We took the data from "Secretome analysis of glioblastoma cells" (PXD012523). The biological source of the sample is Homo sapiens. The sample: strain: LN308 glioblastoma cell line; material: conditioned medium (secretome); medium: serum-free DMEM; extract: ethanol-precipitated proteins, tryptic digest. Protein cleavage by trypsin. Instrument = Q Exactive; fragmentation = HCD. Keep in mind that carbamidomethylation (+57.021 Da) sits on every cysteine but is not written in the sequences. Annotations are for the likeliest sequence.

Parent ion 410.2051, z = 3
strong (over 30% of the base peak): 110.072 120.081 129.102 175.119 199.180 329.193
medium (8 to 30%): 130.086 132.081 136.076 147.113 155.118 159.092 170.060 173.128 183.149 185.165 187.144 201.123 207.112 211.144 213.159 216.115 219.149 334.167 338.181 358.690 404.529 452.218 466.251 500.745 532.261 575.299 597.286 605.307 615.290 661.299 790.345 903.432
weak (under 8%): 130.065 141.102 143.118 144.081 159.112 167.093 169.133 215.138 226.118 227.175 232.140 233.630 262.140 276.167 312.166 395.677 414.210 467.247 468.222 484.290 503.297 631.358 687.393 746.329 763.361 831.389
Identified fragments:
175.119 → y1 +R
232.140 → y2 +G
329.193 → y3 +P
466.251 → y4 +H
233.630 → y4++
597.286 → y5 +M
831.389 → y7 +SF
155.118 → b1 +[+26.0157]-K
763.361 → b6
312.166 → y3-NH3
468.222 → b4-NH3
615.290 → b5-NH3
746.329 → b6-NH3
404.529 → p-NH3+++
110.072 → H immonium
120.081 → F immonium
159.092 → W immonium
Sequence: [+26.0157]-KGWSFMHPGR
Confidence: uncertain, 50%
Measured neutral mass: 1227.593 Da